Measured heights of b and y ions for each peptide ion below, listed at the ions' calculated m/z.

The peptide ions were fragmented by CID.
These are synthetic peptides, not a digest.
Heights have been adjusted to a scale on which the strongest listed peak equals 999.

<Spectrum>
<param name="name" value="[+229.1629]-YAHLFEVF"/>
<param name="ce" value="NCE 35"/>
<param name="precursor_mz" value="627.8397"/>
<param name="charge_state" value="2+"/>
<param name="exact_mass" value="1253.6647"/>
<Mz>265.155 357.710 431.245 464.271 495.766 541.266 545.300 601.330 714.414 861.482 862.446 990.525</Mz>
<h>10 70 90 10 999 10 889 60 90 50 20 30</h>
<assignment>"y2" "b4++" "b5++" "b2" "b6++" "y4" "b7++" "b3" "b4" "b5" "y7" "b6"</assignment>
</Spectrum>

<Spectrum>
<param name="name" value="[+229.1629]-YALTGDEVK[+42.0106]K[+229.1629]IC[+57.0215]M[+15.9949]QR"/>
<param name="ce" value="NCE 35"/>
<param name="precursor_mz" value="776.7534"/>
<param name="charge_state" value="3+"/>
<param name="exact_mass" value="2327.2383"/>
<Mz>303.178 393.234 450.213 464.271 540.796 577.355 610.244 625.849 675.383 678.402 723.328 735.424 739.905 797.418 803.466 825.929 850.451 860.008 876.453 932.995 940.024 968.513 979.493 1013.541 1077.571 1078.562 1080.586 1248.667 1250.691</Mz>
<h>20 160 20 140 40 210 60 60 210 150 130 50 609 30 609 80 999 480 80 180 270 290 270 90 210 290 70 30 40</h>
<assignment>"y2" "b1" "y3" "b2" "y6++" "b3" "y4" "y7++" "y8++" "b4" "y5" "b5" "y9++" "y10++" "b10++" "y11++" "b6" "b11++" "y12++" "y13++" "b12++" "y14++" "b7" "b13++" "b14++" "b8" "y6" "b9" "y7"</assignment>
</Spectrum>

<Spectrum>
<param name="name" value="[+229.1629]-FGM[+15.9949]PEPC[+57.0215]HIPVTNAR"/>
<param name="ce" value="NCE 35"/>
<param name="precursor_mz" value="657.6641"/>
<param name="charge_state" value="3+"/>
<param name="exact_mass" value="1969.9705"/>
<Mz>360.199 377.239 434.260 454.259 461.247 534.274 560.315 581.295 582.801 601.270 695.848 770.452 797.877 806.397 807.391 898.937 907.511 1064.474 1067.542 1164.594 1201.533</Mz>
<h>14 14 27 41 55 27 41 233 342 999 27 219 14 14 438 14 137 137 14 110 14</h>
<assignment>"y3" "b1" "b2" "y8++" "y4" "y9++" "y5" "b3" "y10++" "b8++" "y12++" "y7" "y14++" "b12++" "b5" "b14++" "y8" "b7" "y9" "y10" "b8"</assignment>
</Spectrum>